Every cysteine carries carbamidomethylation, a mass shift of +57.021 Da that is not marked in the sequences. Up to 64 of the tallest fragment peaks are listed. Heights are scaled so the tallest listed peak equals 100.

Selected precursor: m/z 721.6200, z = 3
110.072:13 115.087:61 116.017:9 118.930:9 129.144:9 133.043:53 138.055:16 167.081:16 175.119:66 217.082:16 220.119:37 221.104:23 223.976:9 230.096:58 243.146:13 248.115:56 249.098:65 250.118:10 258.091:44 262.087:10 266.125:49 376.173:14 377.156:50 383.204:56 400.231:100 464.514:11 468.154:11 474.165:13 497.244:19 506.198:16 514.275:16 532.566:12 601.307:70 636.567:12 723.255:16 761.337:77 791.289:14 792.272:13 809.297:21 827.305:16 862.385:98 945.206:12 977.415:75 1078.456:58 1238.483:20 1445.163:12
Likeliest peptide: QHQECGSPCTDTCSNPQR as its M+1 isotope
Est. probability: 90%
Other candidates: nothing close
Modified residues: only the fixed ones
Intensity explained: 79%
Bonds covered: 11 of 17
From protein: Mucin-5B (MUC5B, Q9HC84)
Location: 334-351
Peak annotations:
y3 400.231
y7 862.385
y6 761.337
y8 977.415
y5 601.307
y1 175.119
b2-NH3 249.098
internal PC-CO 230.096
y9 1078.456
y3-NH3 383.204
b2-H2O 248.115
immonium C(cam) 133.043
b3-NH3 377.156
b2 266.125
internal PC 258.091
b7-H2O 809.297
y10 1238.483
y4-NH3 497.244
y4 514.275
b7 827.305
internal TD 217.082
b4-NH3 506.198
b6-NH3 723.255
b3-H2O 376.173
internal PCTD 474.165
immonium H 110.072
internal CT 262.087

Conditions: organism=Homo sapiens. Recorded for this sample: material: induced sputum supernatant. The fragmentation method was HCD.